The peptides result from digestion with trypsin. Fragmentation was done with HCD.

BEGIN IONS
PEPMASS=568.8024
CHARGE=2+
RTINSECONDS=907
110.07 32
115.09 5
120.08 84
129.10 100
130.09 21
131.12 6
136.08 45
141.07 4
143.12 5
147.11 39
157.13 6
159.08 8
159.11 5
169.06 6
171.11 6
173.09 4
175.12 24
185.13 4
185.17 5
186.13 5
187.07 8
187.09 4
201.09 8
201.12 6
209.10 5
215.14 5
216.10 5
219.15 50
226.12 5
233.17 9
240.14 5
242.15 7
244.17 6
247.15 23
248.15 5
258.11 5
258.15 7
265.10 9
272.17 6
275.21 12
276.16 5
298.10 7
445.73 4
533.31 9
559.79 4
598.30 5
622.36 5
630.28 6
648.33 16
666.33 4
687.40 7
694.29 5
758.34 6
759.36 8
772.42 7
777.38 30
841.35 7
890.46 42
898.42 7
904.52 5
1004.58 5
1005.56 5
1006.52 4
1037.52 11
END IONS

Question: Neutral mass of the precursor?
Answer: It is 1135.590 Da, since (m/z − 1.00728) × 2 gives that value.

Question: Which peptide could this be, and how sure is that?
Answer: VFLEDNSGKK, probability 99%

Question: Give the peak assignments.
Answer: imm F at 120.08; y1-H2O at 129.10; y1-NH3 at 130.09; y1 at 147.11; int GK at 186.13; a2 at 219.15; b2 at 247.15; y2 at 275.21; y8 2+ at 445.73; y5 at 533.31; y6 at 648.33; y7-H2O at 759.36; y7 at 777.38; y8 at 890.46; y9 at 1037.52

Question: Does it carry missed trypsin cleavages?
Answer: Missed cleavages: 1; C-terminal to K9.

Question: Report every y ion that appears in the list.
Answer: y1, y2, y5, y6, y7, y8 and y9.

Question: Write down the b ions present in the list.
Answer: b2.

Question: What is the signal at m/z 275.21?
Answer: m/z 275.21 represents y2, namely the last 2 residues (KK), charge 1+.